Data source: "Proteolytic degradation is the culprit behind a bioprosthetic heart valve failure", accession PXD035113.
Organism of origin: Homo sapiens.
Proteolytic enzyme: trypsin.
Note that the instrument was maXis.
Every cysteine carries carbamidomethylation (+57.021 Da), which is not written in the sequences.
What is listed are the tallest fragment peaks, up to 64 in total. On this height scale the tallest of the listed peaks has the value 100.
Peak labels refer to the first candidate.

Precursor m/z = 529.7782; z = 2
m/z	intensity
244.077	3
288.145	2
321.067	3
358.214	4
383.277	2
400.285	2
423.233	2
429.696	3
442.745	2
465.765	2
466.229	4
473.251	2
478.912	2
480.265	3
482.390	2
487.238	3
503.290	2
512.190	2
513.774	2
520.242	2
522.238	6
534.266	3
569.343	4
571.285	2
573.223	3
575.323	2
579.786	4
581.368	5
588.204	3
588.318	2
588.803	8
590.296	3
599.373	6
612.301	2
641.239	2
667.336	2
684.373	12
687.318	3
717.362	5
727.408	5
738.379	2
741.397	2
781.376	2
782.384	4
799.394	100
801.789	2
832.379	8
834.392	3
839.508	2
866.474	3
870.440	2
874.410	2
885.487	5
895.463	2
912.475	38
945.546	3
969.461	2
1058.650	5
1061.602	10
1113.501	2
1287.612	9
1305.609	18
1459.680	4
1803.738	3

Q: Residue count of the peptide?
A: A total of 9 residues.

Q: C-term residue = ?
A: That is glutamine (Q).

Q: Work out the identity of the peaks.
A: b3 (383.277), b5 (569.343), b6-NH3 (667.336), b6 (684.373), b7-H2O (781.376), b7 (799.394), y7 (832.379), b8-NH3 (895.463), b8 (912.475)

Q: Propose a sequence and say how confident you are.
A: LLRDADDLQ 0.99

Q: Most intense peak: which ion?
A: The ion b7 accounts for m/z 799.394: the first 7 residues (LLRDADD), charge 1+.